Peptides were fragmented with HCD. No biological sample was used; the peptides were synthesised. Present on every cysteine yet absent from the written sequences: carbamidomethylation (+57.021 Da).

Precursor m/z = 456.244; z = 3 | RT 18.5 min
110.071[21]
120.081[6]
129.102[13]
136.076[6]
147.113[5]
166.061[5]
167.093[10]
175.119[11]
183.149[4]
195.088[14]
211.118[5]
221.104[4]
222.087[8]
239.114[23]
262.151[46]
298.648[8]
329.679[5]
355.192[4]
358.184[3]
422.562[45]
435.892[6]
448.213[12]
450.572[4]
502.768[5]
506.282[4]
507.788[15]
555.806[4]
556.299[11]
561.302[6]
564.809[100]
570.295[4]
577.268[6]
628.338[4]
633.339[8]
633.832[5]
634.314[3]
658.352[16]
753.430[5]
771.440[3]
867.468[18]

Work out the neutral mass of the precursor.
With 1.00728 as the proton mass, (m/z − 1.00728) × 3 = 1365.710 Da.

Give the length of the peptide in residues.
Its length is 12 residues.

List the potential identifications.
* THNSRLPLADSR, 0.99

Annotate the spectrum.
H immonium 110.071, y1 175.119, a2 211.118, b2-H2O 221.104, b2 239.114, y2 262.151, b5 2+ 298.648, y6 2+ 329.679, b6 2+ 355.192, int NSR 358.184, y11 3+ 422.562, y4 448.213, p-NH3 3+ 450.572, y9 2+ 507.788, y10-H2O 2+ 555.806, y10-NH3 2+ 556.299, y5 561.302, y10 2+ 564.809, y11 2+ 633.339, y6 658.352, y7-H2O 753.430, y7 771.440